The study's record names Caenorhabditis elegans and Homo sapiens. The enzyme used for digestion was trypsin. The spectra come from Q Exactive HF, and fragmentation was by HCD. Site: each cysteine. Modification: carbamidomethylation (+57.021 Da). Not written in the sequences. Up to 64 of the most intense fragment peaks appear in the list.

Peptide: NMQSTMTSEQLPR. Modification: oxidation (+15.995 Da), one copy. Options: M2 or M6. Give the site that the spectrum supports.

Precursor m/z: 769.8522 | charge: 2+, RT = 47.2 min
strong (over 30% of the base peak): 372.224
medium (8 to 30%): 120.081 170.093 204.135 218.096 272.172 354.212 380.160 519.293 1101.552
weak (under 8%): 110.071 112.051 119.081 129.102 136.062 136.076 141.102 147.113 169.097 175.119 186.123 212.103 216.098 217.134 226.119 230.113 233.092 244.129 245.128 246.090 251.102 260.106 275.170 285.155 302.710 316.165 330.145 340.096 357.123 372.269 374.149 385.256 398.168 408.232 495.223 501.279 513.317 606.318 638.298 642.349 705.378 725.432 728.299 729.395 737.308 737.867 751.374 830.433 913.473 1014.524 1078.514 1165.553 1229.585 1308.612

The modified site is M6, giving NMQSTM(+15.99)TSEQLPR. Take b2 at 246.090, b3 at 374.149 and y10 at 1165.553: this evidence fits M6 and not M2.

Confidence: high, 99%
Labelled peaks: 175.119 y1; 272.172 y2; 385.256 y3; 513.317 y4; 642.349 y5; 729.395 y6; 830.433 y7; 1078.514 y9; 1165.553 y10; 246.090 b2; 374.149 b3; 913.473 y8-CH4SO; 1014.524 y9-CH4SO; 1101.552 y10-CH4SO; 638.298 y11-H2O²⁺; 357.123 b3-NH3; 218.096 a2